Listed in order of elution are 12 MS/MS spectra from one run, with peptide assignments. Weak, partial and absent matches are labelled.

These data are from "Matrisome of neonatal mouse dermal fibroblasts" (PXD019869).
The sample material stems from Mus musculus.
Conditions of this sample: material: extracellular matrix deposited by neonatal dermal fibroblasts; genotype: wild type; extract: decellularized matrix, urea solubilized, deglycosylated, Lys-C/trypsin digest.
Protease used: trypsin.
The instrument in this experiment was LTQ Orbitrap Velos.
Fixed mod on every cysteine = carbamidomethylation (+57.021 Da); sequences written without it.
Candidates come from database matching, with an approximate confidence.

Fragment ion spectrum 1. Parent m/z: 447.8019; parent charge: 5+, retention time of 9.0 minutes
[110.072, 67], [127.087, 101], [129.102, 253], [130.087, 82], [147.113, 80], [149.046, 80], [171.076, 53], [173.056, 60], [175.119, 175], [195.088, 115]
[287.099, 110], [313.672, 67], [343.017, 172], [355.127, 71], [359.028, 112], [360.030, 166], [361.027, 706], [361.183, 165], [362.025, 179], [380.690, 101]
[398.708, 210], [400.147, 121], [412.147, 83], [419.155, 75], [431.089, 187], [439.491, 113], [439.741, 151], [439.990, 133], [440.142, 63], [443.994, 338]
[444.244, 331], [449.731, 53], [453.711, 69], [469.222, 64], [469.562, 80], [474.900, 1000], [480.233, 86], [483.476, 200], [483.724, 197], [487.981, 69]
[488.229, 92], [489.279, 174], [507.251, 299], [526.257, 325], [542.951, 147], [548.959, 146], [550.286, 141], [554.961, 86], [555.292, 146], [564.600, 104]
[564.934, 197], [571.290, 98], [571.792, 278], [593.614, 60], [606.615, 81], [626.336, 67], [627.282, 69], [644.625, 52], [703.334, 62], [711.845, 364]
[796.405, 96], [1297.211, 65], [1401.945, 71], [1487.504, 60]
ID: DGNP[Oxidation]GSDGPP[Oxidation]GRDGQP[Oxidation]GHKGER (65%); alternatively anything else (35%)
Precursor neutral mass: 2233.973 Da
Annotated peaks:
y1	175.119
y3	361.183
y4	489.279
y5	626.336
y5^2	313.672
y7	796.405
y7^2	398.708
y13^2	711.845
y13^3	474.900
y14^3	507.251
y15^3	526.257
y16^3	564.600
y17^3	593.614
b2	173.056
b3	287.099
b4	400.147
y13-NH3^2	703.334
b5-NH3	440.142
int P[Oxidation]GRDGQ	627.282
imm H	110.072
y16^3 13C	564.934

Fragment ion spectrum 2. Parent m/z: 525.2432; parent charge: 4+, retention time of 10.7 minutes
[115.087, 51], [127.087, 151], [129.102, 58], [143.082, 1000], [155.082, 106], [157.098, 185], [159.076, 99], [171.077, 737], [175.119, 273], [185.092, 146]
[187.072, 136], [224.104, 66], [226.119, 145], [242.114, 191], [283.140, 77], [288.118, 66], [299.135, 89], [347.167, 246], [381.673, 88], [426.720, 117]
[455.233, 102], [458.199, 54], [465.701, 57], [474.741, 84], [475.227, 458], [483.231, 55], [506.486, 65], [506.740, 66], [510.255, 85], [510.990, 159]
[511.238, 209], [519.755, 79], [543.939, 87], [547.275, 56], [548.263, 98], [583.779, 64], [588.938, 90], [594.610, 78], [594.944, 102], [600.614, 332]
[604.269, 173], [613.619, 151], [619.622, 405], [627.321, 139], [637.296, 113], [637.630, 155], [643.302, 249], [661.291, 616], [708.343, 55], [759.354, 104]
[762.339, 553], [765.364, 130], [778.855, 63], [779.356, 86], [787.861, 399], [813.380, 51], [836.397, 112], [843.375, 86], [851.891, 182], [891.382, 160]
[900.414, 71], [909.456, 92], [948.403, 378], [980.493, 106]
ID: GP[Oxidation]AGPQGP[Oxidation]RGDKGETGEQGDR (70%); alternatively anything else (30%)
Precursor neutral mass: 2096.944 Da
Annotated peaks:
y1	175.119
y3	347.167
y4	475.227
y5	604.269
y6	661.291
y7	762.339
y7^2	381.673
y8	891.382
y9	948.403
y14^2	759.354
y15^2	787.861
y16^2	851.891
y17^2	900.414
y17^3	600.614
y18^3	619.622
y19^3	643.302
y20^4	510.990
b2	171.077
b3	242.114
b4	299.135
y4-NH3	458.199
y9-H2O^2	465.701
y15-H2O^2	778.855
y15-NH3^2	779.356
y16-NH3^2	843.375
b3-H2O	224.104
a2	143.082
int GP-CO	127.087
int GP	155.082
int P[Oxidation]A-CO	157.098
int TG	159.076
int P[Oxidation]A	185.092
int GE	187.072
int PQ	226.119
int GPQ	283.140
int GET	288.118
int P[Oxidation]RGDKG	627.321
y20^4 13C	511.238

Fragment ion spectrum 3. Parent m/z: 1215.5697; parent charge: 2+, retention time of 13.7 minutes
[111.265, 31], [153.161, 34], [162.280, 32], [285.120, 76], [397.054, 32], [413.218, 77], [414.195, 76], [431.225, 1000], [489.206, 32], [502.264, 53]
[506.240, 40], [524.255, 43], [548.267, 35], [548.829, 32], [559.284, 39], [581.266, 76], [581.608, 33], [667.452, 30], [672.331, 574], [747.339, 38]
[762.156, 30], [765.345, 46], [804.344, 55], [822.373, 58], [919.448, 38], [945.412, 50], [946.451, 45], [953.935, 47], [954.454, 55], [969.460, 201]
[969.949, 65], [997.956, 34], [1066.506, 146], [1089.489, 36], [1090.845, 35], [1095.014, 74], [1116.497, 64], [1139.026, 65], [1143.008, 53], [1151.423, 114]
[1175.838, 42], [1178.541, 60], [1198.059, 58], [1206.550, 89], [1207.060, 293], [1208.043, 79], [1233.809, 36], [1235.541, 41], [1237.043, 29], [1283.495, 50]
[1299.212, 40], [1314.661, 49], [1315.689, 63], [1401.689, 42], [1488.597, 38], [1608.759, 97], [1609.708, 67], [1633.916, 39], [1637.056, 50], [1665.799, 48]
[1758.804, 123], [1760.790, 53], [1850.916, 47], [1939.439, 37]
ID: GPSGPQGPSGPP[Oxidation]GPKGNSGEP[Oxidation]GAP[Oxidation]GNK (70%); alternatively anything else (30%)
Precursor neutral mass: 2429.125 Da
Annotated peaks:
y4	431.225
y5	502.264
y6	559.284
y7	672.331
y10	945.412
y12	1116.497
y17	1608.759
y18	1665.799
y21^2	953.935
y23^2	1066.506
y24^2	1095.014
b6	524.255
b7	581.266
b9	765.345
b10	822.373
b13	1089.489
b15	1314.661
b20	1758.804
y4-NH3	414.195
y26-NH3^2	1178.541
b6-H2O	506.240
b9-H2O	747.339
precursor-H2O^2	1206.550
precursor-NH3^2	1207.060
int P[Oxidation]GN	285.120

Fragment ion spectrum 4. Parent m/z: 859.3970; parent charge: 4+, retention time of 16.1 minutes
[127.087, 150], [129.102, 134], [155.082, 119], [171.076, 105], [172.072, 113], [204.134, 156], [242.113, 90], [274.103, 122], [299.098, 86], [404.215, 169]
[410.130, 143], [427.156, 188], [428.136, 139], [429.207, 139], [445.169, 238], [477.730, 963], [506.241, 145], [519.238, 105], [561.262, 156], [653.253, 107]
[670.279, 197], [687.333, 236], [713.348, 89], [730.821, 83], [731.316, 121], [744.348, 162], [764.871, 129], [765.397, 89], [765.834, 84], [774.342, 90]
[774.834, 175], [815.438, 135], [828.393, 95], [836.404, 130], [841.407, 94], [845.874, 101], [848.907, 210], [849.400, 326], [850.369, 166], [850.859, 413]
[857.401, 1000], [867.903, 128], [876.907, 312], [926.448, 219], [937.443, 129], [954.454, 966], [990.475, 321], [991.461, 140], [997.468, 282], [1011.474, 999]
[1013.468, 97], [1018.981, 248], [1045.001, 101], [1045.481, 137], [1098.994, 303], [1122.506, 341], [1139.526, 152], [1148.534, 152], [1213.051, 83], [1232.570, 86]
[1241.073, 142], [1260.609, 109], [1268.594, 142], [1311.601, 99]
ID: GNSGEPGAP[Oxidation]GNKGDTGAKGEP[Oxidation]GATGVQGPP[Oxidation]GPAGEEGK (25%); alternatively anything else (75%)
Precursor neutral mass: 3433.559 Da
Annotated peaks:
y2	204.134
y5	519.238
y7	687.333
y8	744.348
y9	857.401
y9^2	429.207
y10	954.454
y10^2	477.730
y11	1011.474
y11^2	506.241
y33^3	997.468
b2	172.072
b5	445.169
b8	670.279
b25^2	1098.994
b26^2	1148.534
b28^2	1241.073
y1-H2O	129.102
y12-NH3	1122.506
b4-NH3	299.098
b5-H2O	427.156
b5-NH3	428.136
b8-NH3	653.253
b13-H2O^2	561.262
b28-NH3^2	1232.570
int PG-CO	127.087
int PG	155.082
int P[Oxidation]G	171.076
int GAP[Oxidation]	242.113
int SGE	274.103

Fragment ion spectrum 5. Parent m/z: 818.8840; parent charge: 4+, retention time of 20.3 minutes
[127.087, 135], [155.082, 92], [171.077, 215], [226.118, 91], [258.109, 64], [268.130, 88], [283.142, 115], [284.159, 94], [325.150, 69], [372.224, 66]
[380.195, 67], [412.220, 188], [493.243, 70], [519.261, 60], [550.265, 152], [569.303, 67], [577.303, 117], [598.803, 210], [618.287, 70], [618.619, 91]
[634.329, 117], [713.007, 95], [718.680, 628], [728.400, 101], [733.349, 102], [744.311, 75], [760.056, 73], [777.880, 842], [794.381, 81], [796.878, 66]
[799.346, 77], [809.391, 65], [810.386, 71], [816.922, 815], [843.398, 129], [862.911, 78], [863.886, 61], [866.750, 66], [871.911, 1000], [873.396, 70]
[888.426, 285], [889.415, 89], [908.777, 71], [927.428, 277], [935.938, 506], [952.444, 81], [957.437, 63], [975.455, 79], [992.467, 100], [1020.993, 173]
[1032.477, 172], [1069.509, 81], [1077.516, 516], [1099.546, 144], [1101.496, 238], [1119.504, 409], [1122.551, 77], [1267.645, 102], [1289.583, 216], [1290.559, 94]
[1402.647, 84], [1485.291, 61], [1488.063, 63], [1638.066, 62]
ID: GPAGPP[Oxidation]GPP[Oxidation]GASGSP[Oxidation]GLQGMP[Oxidation]GERGGP[Oxidation]GSP[Oxidation]GPKGEK (35%); alternatively anything else (65%)
Precursor neutral mass: 3271.507 Da
Annotated peaks:
y7	728.400
y12	1099.546
y16^2	777.880
y17^2	843.398
y18^2	871.911
y19^2	935.938
y20^2	992.467
y21^2	1020.993
y22^2	1077.516
y22^3	718.680
y30^3	927.428
b2	155.082
b3	226.118
b4	283.142
b5	380.195
b6	493.243
b7	550.265
b11	888.426
b12	975.455
b13	1032.477
b14	1119.504
b16	1289.583
b17	1402.647
y18-H2O^2	862.911
b12-H2O	957.437
b14-H2O	1101.496
a2	127.087
int P[Oxidation]G	171.077
int GSP[Oxidation]	258.109
int GPP[Oxidation]	268.130
int P[Oxidation]GL	284.159
int GPP[Oxidation]G	325.150
int P[Oxidation]GLQ	412.220

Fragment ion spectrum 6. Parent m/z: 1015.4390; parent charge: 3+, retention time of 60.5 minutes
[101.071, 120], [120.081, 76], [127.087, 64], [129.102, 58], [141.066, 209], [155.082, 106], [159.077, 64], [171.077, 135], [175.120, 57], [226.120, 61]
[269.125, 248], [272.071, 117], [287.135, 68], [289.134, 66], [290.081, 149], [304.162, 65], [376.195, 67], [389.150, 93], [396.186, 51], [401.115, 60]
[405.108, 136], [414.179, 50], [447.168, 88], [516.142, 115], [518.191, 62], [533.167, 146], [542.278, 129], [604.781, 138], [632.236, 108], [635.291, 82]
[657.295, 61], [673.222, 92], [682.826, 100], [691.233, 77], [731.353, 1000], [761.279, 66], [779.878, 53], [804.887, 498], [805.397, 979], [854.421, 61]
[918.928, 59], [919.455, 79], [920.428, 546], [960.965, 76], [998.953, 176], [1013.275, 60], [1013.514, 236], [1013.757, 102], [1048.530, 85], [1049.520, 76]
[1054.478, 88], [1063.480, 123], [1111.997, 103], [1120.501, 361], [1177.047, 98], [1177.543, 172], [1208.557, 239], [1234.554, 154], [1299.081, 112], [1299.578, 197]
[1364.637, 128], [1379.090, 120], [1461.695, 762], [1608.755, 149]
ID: GTQCEDINECEVFPGVCKN[Deamidated]GLCVNSR via the M+1 peak (90%)
Calculated monoisotopic mass: 3042.2940 Da | Explained intensity: 85% | Backbone bonds with an ion: 19 of 25 | Protein: Fibrillin-1 (Fbn1, Q61554) | Taxon: Mus musculus | Precursor neutral mass: 3043.295 Da (M+1 peak)
Annotated peaks:
y1	175.120
y3	376.195
y5	635.291
y7	805.397
y8	920.428
y9	1048.530
y10	1208.557
y10^2	604.781
y12	1364.637
y12^2	682.826
y13	1461.695
y13^2	731.353
y14	1608.755
y14^2	804.887
y15^2	854.421
y17^2	998.953
y18^2	1063.480
y19^2	1120.501
y20^2	1177.047
y21^2	1234.554
y22^2	1299.081
y23^2	1379.090
b2	159.077
b3	287.135
b4	447.168
b6	691.233
y18-H2O^2	1054.478
y19-NH3^2	1111.997
b2-H2O	141.066
b3-H2O	269.125
b6-H2O	673.222
int PG-CO	127.087
int PG	155.082
int CE-H2O	272.071
int CK	289.134
int CE	290.081
int CEV	389.150
int CED	405.108
int PGVC	414.179
int CEDI	518.191
int QCED	533.167
int PGVCK	542.278
imm Q	101.071
imm F	120.081
y20^2 13C	1177.543
y22^2 13C	1299.578

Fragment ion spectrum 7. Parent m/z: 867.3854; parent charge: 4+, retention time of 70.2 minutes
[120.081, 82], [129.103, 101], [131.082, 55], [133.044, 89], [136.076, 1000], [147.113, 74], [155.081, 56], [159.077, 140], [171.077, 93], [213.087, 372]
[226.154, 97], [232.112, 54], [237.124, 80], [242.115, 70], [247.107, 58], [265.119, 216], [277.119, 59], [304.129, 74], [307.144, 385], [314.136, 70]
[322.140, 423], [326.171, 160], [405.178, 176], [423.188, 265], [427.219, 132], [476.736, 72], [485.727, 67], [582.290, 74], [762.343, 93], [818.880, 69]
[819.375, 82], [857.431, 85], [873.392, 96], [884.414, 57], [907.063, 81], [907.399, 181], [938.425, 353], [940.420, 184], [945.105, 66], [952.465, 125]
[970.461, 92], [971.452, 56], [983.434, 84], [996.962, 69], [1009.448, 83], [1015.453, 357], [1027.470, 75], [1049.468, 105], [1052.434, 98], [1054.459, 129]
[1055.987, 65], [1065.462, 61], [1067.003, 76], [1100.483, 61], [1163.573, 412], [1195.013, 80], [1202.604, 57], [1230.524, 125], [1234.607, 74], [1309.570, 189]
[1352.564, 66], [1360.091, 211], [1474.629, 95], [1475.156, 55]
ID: TGYTPDITGTACVDLNECNQAPKPCNFICK with a sodium ion in place of a proton (+21.982 Da); the site is not settled (90%)
Protein: Fibrillin-1 (Fbn1, Q61554) | Taxon: Mus musculus | Precursor neutral mass: 3465.512 Da
Annotated peaks:
y1	147.113
y2	307.144
y7	938.425
y9	1163.573
y9^2	582.290
y10	1234.607
y13^2	818.880
y15^2	940.420
y16^2	996.962
y17^2	1065.462
y19^2	1195.013
y20^2	1230.524
y22^2	1309.570
y23^2	1360.091
y23^3	907.063
y26^3	1015.453
b2	159.077
b3	322.140
b4	423.188
b14	1474.629
y1-H2O	129.103
b3-H2O	304.129
b4-H2O	405.178
a2	131.082
int PD	213.087
int PK	226.154
int YT-CO	237.124
int YT-H2O	247.107
int YT	265.119
int TPD	314.136
int PDI	326.171
int TPDI	427.219
imm F	120.081
imm C(cam)	133.044
imm Y	136.076
y13^2 13C	819.375
y23^3 13C	907.399

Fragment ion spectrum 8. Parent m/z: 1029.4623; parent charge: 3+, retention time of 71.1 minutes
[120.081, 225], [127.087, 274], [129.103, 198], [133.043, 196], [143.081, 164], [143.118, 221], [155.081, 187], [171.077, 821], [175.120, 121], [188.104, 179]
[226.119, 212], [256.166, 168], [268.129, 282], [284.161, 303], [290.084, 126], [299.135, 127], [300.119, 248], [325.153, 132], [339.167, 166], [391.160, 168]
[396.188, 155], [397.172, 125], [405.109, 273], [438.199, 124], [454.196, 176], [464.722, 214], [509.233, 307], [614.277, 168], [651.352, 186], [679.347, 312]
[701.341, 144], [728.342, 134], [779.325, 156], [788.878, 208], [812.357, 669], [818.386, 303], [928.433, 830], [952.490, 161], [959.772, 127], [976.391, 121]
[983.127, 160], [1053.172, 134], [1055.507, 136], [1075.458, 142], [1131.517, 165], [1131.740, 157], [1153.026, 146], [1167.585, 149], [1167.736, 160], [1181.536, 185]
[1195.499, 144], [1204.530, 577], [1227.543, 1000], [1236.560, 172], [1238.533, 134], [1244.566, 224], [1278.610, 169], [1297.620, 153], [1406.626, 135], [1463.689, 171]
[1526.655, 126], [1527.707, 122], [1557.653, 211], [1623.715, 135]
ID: GLP[Oxidation]GPP[Oxidation]GAP[Oxidation]GPQGFQGPP[Oxidation]GEP[Oxidation]GEP[Oxidation]GGSGPMGPR (35%); alternatively anything else (65%)
Precursor neutral mass: 3085.365 Da
Annotated peaks:
y1	175.120
y7	701.341
y10	928.433
y10^2	464.722
y13	1227.543
y13^2	614.277
y16	1526.655
y17	1623.715
y17^2	812.357
y25^2	1204.530
b3	284.161
b8	679.347
b14	1278.610
b16	1463.689
a2	143.118
a3	256.166
int P[Oxidation]GP	268.129
int GAP[Oxidation]G	299.135
int P[Oxidation]GE	300.119
int GPP[Oxidation]G	325.153
int PP[Oxidation]GA	339.167
int P[Oxidation]GPQ	396.188
int PP[Oxidation]GE	397.172
int P[Oxidation]GPP[Oxidation]G	438.199
int P[Oxidation]GPP[Oxidation]GA	509.233
imm F	120.081

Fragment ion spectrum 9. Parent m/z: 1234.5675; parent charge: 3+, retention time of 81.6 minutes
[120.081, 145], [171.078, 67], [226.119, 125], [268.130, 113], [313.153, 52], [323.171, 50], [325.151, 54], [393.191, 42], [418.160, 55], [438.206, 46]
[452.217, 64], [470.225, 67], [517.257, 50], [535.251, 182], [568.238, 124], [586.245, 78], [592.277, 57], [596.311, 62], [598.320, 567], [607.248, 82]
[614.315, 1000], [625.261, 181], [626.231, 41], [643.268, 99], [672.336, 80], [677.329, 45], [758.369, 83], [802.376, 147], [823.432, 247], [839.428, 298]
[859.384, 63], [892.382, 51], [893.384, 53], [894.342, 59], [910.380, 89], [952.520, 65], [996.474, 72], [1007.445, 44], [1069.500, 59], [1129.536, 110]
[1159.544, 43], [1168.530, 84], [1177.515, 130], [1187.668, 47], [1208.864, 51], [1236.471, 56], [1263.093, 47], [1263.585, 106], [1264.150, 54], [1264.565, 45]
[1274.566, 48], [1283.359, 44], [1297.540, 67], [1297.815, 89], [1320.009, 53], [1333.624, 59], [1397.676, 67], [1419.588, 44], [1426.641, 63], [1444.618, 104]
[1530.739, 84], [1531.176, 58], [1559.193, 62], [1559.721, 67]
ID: TGDSGPAGPP[Oxidation]GPP[Oxidation]GPP[Oxidation]GPPGPPSGGYDFSFLPQPP[Oxidation]QEK (35%); alternatively anything else (65%)
Precursor neutral mass: 3700.681 Da
Annotated peaks:
y4	517.257
y5	614.315
y7	839.428
y8	952.520
y21^2	1129.536
y24^2	1263.093
b5	418.160
b7	586.245
b8	643.268
b11	910.380
b12	1007.445
b14	1177.515
b15	1274.566
b17	1444.618
y5-H2O	596.311
b7-H2O	568.238
b8-H2O	625.261
b11-H2O	892.382
b17-H2O	1426.641
int P[Oxidation]G	171.078
int PQ	226.119
int GPP[Oxidation]	268.130
int SGPA	313.153
int PQP	323.171
int GPP[Oxidation]G	325.151
int PP[Oxidation]GPP[Oxidation]G	535.251
imm F	120.081
b11-H2O 13C	893.384
y24^2 13C	1263.585

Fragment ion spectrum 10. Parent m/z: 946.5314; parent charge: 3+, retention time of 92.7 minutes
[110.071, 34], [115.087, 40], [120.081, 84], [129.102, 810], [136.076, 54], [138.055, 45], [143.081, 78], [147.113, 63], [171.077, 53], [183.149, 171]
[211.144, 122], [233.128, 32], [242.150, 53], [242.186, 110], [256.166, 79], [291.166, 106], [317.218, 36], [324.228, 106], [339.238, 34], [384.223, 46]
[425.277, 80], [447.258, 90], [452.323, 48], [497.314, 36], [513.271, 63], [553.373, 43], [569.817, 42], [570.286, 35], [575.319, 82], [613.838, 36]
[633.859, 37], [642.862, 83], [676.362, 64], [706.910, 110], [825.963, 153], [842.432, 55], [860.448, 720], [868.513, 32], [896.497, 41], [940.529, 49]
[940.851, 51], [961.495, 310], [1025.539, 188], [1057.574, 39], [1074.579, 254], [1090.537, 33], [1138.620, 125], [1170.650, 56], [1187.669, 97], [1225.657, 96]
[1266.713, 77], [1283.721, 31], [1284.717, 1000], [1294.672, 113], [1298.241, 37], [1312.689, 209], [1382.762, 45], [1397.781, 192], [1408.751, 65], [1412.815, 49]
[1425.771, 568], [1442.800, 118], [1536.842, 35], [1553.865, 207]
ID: [Carbamyl]-VIQLNREELSSLKPILTPSTGAGVGSK (90%)
Calculated monoisotopic mass: 2836.5658 Da | Explained intensity: 90% | Backbone bonds with an ion: 20 of 26 | Protein: Collagen alpha-3(VI) chain (Col6a3, E9PWQ3) | Taxon: Mus musculus | Precursor neutral mass: 2836.572 Da
Annotated peaks:
y1	147.113
y3	291.166
y5	447.258
y7	575.319
y8	676.362
y10	860.448
y11	961.495
y12	1074.579
y13	1187.669
y14	1284.717
y14^2	642.862
y15	1412.815
y15^2	706.910
b1	143.081
b2	256.166
b3	384.223
b4	497.314
b7	896.497
b8	1025.539
b8^2	513.271
b9	1138.620
b9^2	569.817
b10	1225.657
b11	1312.689
b12	1425.771
b13	1553.865
b14^2	825.963
y1-H2O	129.102
y10-H2O	842.432
y13-NH3	1170.650
y14-H2O	1266.713
y14-H2O^2	633.859
b11-H2O	1294.672
b12-NH3	1408.751
b13-NH3	1536.842
a1	115.087
a12	1397.781
precursor-H2O^3	940.529
precursor-NH3^3	940.851
int PI-CO	183.149
int PI	211.144
int IQ	242.150
int LK	242.186
int PIL	324.228
int LKP	339.238
int PILT	425.277
int LKPI	452.323

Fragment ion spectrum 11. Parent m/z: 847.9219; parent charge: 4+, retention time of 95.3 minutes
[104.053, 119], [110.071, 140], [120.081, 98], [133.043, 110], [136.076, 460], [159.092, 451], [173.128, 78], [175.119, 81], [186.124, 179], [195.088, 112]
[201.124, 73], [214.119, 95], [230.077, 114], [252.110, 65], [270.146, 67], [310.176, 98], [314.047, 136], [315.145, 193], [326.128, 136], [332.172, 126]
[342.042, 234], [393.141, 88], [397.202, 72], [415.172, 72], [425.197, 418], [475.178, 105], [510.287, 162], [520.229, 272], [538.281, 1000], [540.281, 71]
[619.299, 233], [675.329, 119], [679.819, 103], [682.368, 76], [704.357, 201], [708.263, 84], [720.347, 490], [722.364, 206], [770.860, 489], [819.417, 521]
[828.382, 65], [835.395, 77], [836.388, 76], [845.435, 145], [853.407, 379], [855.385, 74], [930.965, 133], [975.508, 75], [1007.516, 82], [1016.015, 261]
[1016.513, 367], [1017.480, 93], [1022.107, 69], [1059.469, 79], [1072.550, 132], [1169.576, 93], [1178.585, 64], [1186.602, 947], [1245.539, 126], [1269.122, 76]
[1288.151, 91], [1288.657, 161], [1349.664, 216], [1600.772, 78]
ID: HGMVIPSMYN[Deamidated]NLGLFINHYPNGVVTVNCAR (45%); alternatively HGMVIPSMYNN[Deamidated]LGLFINHYPNGVVTVNCAR (40%); alternatively HGMVIPSMYNNLGLFINHYPNGVVTVNCAR via the M+1 peak (10%)
Protein: Periostin (Postn, Q62009) | Taxon: Mus musculus | Precursor neutral mass: 3387.658 Da
Annotated peaks, taking the likeliest candidate:
y1	175.119
y4	520.229
y5	619.299
y6	720.347
y7	819.417
y9	975.508
y11	1186.602
y12	1349.664
y12^2	675.329
y14	1600.772
y16^2	930.965
y18^2	1016.015
y19^2	1072.550
b2	195.088
b3	326.128
b4	425.197
b5	538.281
b7	722.364
b8	853.407
b11	1245.539
b12^2	679.819
y11-NH3	1169.576
y21-NH3^2	1178.585
b7-H2O	704.357
b8-H2O	835.395
a4	397.202
a5	510.287
int VT-CO	173.128
int VN-CO	186.124
int VT	201.124
int VN	214.119
int N[Deamidated]N	230.077
int NH	252.110
int YN[Deamidated]N	393.141
int NHY	415.172
int PSMYN[Deamidated]N	708.263
imm M	104.053
imm H	110.071
imm F	120.081
imm C(cam)	133.043
imm Y	136.076
y18^2 13C	1016.513

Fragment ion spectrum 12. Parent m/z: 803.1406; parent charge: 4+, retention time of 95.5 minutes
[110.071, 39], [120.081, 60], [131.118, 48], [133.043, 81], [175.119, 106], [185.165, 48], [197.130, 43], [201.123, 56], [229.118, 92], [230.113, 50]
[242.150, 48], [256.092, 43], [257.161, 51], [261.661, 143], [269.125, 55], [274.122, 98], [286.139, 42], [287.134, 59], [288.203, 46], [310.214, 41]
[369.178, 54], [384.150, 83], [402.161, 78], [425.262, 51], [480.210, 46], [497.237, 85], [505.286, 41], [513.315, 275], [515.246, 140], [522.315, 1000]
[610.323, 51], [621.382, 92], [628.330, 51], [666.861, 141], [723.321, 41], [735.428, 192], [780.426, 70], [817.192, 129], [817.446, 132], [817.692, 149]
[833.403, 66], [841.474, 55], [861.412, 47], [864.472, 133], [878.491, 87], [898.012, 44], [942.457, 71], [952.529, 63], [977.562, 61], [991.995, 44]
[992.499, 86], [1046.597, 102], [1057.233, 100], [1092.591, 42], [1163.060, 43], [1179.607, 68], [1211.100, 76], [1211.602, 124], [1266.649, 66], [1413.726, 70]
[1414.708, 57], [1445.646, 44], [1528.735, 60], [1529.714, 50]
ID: IN[Deamidated]GTQICPN[Deamidated]NLVAFHDFSSDLENVPHLR (45%); alternatively IN[Deamidated]GTQICPNN[Deamidated]LVAFHDFSSDLENVPHLR (35%); alternatively IN[Deamidated]GTQICPNNLVAFHDFSSDLENVPHLR via the M+1 peak (20%)
Protein: Prolargin (Prelp, Q9JK53) | Taxon: Mus musculus | Precursor neutral mass: 3208.533 Da
Annotated peaks, taking the likeliest candidate:
y1	175.119
y2	288.203
y3	425.262
y4	522.315
y4^2	261.661
y5	621.382
y6	735.428
y7	864.472
y8	977.562
y9	1092.591
y10	1179.607
y11	1266.649
y12	1413.726
y13	1528.735
y14^2	833.403
y16^2	942.457
y17^2	991.995
y20^2	1163.060
y21^2	1211.602
y22^3	861.412
b2	229.118
b3	286.139
b5	515.246
b6	628.330
y4-NH3	505.286
b4-H2O	369.178
b5-H2O	497.237
b6-H2O	610.323
a2	201.123
int VP	197.130
int TQ	230.113
int QI	242.150
int GTQ-H2O	269.125
int IC	274.122
int GTQ	287.134
int N[Deamidated]GTQ	402.161
imm H	110.071
imm F	120.081
imm C(cam)	133.043
y17^2 13C	992.499